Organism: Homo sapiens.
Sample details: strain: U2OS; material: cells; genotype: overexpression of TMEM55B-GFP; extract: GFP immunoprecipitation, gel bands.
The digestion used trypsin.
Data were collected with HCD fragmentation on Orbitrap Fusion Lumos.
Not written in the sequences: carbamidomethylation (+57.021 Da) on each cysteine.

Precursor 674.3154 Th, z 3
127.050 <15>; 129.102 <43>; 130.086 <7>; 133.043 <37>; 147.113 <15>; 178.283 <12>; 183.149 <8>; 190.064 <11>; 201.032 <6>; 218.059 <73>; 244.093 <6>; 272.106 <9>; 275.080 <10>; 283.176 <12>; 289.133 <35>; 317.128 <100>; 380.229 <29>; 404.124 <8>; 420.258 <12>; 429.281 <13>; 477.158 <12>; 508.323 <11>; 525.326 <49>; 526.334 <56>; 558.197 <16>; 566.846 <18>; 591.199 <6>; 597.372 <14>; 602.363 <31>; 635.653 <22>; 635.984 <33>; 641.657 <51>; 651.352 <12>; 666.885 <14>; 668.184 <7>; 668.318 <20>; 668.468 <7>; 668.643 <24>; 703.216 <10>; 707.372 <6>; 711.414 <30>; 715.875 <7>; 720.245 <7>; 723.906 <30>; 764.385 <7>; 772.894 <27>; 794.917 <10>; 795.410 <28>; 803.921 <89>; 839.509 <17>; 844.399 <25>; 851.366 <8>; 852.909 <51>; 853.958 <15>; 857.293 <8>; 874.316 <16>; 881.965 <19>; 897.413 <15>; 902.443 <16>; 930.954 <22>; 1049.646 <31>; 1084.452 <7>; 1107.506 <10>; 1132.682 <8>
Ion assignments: y1 147.113; y4 429.281; y5 526.334; y6 597.372; y7 711.414; y8 839.509; y8++ 420.258; y10 1049.646; y10++ 525.326; y12++ 651.352; y13++ 715.875; y14++ 772.894; y15++ 852.909; y16++ 902.443; y17++ 930.954; b2 218.059; b3 317.128; b4 477.158; b5 591.199; b6 720.245; y1-H2O 129.102; y1-NH3 130.086; y11-H3PO4 1132.682; y11-H3PO4++ 566.846; y12-H3PO4++ 602.363; y13-H3PO4++ 666.885; y14-H3PO4++ 723.906; y14-NH3++ 764.385; y15-H3PO4++ 803.921; y15-NH3++ 844.399; y17-H3PO4++ 881.965; b6-NH3 703.216; b8-H3PO4 874.316; b10-H3PO4 1084.452; a1 133.043; a2 190.064; a3 289.133; prec-H3PO4+++ 641.657; prec-H2O+++ 668.318; prec-NH3+++ 668.643; internal NE 244.093; internal CN 275.080; internal PGK 283.176; internal PPGK 380.229; internal CNE 404.124
What it could be:
- CGVCNEAT[+79.9663]PIKNAPPGKK (confident)
Modified residues: phosphorylation on T8
Elemental formula: C81H138N25O29PS2
Calculated monoisotopic mass: 2019.9271 Da
Precursor mass error: -1.4 ppm
Matched intensity: 82%
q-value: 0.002
Protein match: Type 1 phosphatidylinositol 4,5-bisphosphate 4-phosphatase (PIP4P1, Q86T03)
Location: 104-121
Protein's organism: Homo sapiens
Neutral mass: 2019.924 Da